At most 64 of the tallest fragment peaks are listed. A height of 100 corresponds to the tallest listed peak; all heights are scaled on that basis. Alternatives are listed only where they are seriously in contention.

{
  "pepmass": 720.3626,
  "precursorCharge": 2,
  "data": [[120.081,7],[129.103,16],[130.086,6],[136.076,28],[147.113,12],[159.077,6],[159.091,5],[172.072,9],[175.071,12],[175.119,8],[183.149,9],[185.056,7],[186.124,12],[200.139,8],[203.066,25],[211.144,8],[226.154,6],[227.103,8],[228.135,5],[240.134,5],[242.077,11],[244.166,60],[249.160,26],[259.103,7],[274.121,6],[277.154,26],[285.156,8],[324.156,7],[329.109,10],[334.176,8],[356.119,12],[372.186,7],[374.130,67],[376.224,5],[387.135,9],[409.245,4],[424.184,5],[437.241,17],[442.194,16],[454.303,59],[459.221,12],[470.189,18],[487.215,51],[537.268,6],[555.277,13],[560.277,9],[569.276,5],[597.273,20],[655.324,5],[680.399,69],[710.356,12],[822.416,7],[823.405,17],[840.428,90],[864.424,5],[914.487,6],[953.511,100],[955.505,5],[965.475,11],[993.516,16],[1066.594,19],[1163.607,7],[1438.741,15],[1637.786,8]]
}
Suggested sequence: DSGNIIC(+57.02)PEPLPK, probability 0.99
Modifications: carbamidomethylation on C7
Theoretical neutral mass: 1438.7126 Da
Precursor mass error: -1.4 ppm
Matched intensity: 72%
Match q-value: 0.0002
Source protein: Flagellum targeting protein kharon1 (Tb10.6k15.1500, Q38A80)
Location: 195-207
Taxon: Trypanosoma brucei
Observed mass: 1438.711 Da
Marked peaks:
y8 953.51
y7 840.43
y6 680.40
b4 374.13
y2 244.17
y4 454.30
b5 487.22
b2 203.07
y9 1066.59
b5-NH3 470.19
PEPL internal 437.24
y7-NH3 823.41
y1-H2O 129.10
y1 147.11
b4-H2O 356.12
a5 459.22
a2 175.07
b3-H2O 242.08
PL-CO internal 183.15
C(+57.02)PE internal 387.14
GN internal 172.07
NI-CO internal 200.14
GNI internal 285.16
PE internal 227.10
PL internal 211.14
SGNI internal 372.19
SGN internal 259.10
b2-H2O 185.06
y7-H2O 822.42
PEP internal 324.16
y10-NH3 1163.61
IC(+57.02) internal 274.12
y1-NH3 130.09
y2-H2O 226.15
NI internal 228.14

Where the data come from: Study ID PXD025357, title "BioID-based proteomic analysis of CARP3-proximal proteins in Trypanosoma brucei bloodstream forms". Sample from Trypanosoma brucei. Sample details: material: cells; time: bloodstream form. Protease used: trypsin. The peptides were measured on Q Exactive. Charge deconvolution was applied to those fragments whose charge was readable.